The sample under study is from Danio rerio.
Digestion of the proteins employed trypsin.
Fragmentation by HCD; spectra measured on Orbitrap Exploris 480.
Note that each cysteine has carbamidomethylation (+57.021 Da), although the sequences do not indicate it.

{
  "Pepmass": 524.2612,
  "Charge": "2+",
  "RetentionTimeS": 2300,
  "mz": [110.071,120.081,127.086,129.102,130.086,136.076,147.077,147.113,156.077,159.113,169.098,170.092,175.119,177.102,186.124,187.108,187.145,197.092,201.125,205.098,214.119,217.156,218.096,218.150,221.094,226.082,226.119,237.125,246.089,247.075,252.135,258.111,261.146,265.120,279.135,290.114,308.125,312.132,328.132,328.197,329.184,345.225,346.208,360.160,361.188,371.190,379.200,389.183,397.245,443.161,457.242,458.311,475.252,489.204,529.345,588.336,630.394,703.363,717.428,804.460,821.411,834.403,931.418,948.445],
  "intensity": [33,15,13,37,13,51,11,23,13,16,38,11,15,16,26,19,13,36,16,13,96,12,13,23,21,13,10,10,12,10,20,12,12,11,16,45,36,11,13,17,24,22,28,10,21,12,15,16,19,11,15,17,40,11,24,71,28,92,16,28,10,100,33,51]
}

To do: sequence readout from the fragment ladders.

The precursor m/z of 524.2612 at charge 2+ translates to a neutral mass of 1046.508 Da.

With water plus a proton (19.018) as the starting point, the y ladder from the C-terminus reads:
y1 147.113: +128.095 = K
y2 218.150: +71.037 = A
y3 346.208: +128.058 = Q
y4 475.252: +129.044 = E
y5 588.336: +113.084 = L/I
y6 703.363: +115.027 = D
y7 834.403: +131.040 = M
y8 948.445: +114.042 = N
Going from the last y ion to the whole peptide (MH+): 99.07 = V

The peptide that matches is VNMDLEQAK, with a calculated mass of 1046.507 Da. The steps do not tell L from I, so the letters chosen there are not shown by the ladders.

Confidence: 99%
Fragment assignments:
| m/z | ion |
|---|---|
| 129.10 | y1-H2O |
| 130.09 | y1-NH3 |
| 147.11 | y1 |
| 186.12 | a2 |
| 197.09 | b2-NH3 |
| 201.13 | y2-NH3 |
| 214.12 | b2 |
| 218.10 | int(NM-CO) |
| 218.15 | y2 |
| 246.09 | int(NM) |
| 247.08 | int(MD) |
| 258.11 | int(EQ) |
| 328.13 | b3-NH3 |
| 328.20 | y3-H2O |
| 329.18 | y3-NH3 |
| 346.21 | y3 |
| 360.16 | int(MDL) |
| 371.19 | int(LEQ) |
| 443.16 | b4-NH3 |
| 457.24 | y4-H2O |
| 475.25 | y4 |
| 489.20 | int(MDLE) |
| 588.34 | y5 |
| 703.36 | y6 |
| 834.40 | y7 |
| 931.42 | y8-NH3 |
| 948.45 | y8 |